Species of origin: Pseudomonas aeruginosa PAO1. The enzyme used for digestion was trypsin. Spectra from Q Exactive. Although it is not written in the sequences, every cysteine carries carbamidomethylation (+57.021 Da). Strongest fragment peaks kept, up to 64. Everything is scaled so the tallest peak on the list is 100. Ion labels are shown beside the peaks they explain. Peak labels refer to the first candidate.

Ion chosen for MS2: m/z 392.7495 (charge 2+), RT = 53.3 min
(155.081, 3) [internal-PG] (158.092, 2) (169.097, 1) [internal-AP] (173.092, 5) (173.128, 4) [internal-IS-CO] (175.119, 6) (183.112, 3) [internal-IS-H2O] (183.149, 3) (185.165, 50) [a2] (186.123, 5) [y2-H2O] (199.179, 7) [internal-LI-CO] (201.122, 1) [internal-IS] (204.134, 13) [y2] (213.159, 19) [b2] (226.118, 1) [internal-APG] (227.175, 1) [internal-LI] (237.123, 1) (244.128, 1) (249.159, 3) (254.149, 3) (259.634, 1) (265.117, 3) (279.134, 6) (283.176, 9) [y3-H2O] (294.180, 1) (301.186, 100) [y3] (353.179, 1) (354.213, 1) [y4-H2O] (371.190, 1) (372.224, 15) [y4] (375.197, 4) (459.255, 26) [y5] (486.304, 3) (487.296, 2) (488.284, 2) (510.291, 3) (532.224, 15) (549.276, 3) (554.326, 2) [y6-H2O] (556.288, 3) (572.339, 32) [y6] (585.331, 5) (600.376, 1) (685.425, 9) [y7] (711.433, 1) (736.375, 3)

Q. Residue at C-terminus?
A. K = lysine.

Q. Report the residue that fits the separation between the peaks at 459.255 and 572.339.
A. The peaks are 113.084 apart, matching leucine or isoleucine (L/I) with residue mass 113.084.

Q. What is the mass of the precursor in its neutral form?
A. It comes to 783.484 Da, via (m/z − 1.00728) × 2.

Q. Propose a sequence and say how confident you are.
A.
1) VLISAPGK: 99%

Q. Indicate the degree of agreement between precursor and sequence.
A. Calculated m/z 392.7500 implies an error of -1.3 ppm.

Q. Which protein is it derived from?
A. Glyceraldehyde-3-phosphate dehydrogenase (gap, P27726), residues 120 to 127.

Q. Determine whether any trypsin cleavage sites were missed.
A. It has none.

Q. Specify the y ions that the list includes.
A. y2, y3, y4, y5, y6 and y7.